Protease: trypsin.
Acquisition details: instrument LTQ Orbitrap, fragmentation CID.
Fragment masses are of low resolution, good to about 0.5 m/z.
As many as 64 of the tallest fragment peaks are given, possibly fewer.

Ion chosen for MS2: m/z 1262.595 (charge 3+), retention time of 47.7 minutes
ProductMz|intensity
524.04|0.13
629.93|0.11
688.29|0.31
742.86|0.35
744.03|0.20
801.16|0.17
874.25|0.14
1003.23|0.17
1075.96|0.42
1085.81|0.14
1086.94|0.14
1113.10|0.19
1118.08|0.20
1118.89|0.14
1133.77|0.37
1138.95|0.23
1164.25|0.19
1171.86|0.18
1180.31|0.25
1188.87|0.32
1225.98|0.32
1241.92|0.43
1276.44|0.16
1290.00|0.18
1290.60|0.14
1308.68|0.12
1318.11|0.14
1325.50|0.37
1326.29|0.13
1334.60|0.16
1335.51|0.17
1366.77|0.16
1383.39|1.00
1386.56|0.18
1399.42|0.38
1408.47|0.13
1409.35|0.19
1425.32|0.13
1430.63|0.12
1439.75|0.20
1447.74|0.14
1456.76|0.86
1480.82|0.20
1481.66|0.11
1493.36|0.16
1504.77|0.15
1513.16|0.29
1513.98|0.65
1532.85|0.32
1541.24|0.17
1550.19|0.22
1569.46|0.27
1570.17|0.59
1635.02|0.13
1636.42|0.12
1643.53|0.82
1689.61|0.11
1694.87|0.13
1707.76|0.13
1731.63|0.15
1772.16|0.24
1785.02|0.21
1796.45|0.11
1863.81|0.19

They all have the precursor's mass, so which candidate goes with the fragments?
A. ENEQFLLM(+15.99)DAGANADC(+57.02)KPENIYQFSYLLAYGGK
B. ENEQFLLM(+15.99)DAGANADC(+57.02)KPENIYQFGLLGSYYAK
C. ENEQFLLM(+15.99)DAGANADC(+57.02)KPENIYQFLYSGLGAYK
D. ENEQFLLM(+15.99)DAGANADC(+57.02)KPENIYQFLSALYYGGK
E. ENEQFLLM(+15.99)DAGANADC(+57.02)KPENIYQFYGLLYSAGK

It's B: ENEQFLLM(+15.99)DAGANADC(+57.02)KPENIYQFGLLGSYYAK. Matched b and y ions by option: 21 for A, 25 for B, 20 for C, 20 for D and 20 for E.

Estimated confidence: 99%
Labelled peaks:
- 688.29: y6
- 1133.77: y19^2
- 1225.98: y21^2
- 1290.00: y23^2
- 1325.50: y24^2
- 1383.39: y25^2
- 1456.76: y26^2
- 1513.16: y27^2
- 1570.17: y28^2
- 1643.53: y29^2
- 1707.76: y30^2
- 1772.16: y31^2
- 874.25: b7
- 1335.51: b12
- 1188.87: b21^2
- 1334.60: b23^2
- 1408.47: b24^2
- 1493.36: b26^2
- 1550.19: b27^2
- 1785.02: b31^2
- 1447.74: y26-H2O^2